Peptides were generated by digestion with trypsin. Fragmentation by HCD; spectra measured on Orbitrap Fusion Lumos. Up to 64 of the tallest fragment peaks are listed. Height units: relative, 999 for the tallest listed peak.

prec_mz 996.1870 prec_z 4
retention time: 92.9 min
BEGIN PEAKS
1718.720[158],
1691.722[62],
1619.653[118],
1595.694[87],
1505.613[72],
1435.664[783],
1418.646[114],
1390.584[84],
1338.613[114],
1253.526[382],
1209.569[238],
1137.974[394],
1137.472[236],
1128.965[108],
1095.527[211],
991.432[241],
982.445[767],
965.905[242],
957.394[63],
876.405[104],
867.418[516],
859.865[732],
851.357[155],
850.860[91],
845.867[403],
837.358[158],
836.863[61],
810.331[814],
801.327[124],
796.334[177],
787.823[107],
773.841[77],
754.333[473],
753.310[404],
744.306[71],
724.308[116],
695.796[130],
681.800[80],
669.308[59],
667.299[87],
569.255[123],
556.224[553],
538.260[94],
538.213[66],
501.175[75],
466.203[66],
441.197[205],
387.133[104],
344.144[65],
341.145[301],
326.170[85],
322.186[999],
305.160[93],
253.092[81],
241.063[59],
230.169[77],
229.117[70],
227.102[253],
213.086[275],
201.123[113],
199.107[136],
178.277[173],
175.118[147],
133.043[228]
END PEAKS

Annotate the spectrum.
175.12 (y1), 322.19 (y2), 538.26 (y4), 667.30 (y5), 754.33 (y6), 867.42 (y7), 982.45 (y8), 1095.53 (y9), 1209.57 (y10), 1338.61 (y11), 1435.66 (y12), 1595.69 (y13), 876.41 (b6), 991.43 (b7), 1253.53 (b9), 1390.58 (b10), 695.80 (b10(2+)), 1505.61 (b11), 753.31 (b11(2+)), 1619.65 (b12), 810.33 (b12(2+)), 1718.72 (b13), 859.87 (b13(2+)), 965.91 (b15(2+)), 1137.47 (b18(2+)), 305.16 (y2-17), 1418.65 (y12-17), 744.31 (b11-18(2+)), 801.33 (b12-18(2+)), 850.86 (b13-18(2+)), 851.36 (b13-17(2+)), 957.39 (b15-17(2+)), 1128.97 (b18-17(2+)), 199.11 (PE-28 internal), 201.12 (IS internal), 213.09 (PD internal), 227.10 (PE internal), 229.12 (DI internal), 253.09 (DH internal), 326.17 (PDI internal), 341.15 (PEN internal), 344.14 (DID internal), 387.13 (C(cam)PE internal), 441.20 (PDID internal), 466.20 (HDNV internal), 501.18 (C(cam)PEN internal), 556.22 (PDIDD internal), 569.26 (PENID internal), 669.31 (PDIDDI internal), 133.04 (imm. C(cam)), 230.17 (tag ion), 1137.97 (b18(2+)+i)

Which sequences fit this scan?
GDAC(cam)K(tmt)DDFDHDNVPDIDDIC(cam)PENIDISETDFR 0.99

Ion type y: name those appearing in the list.
y1, y2, y4, y5, y6, y7, y8, y9, y10, y11, y12 and y13.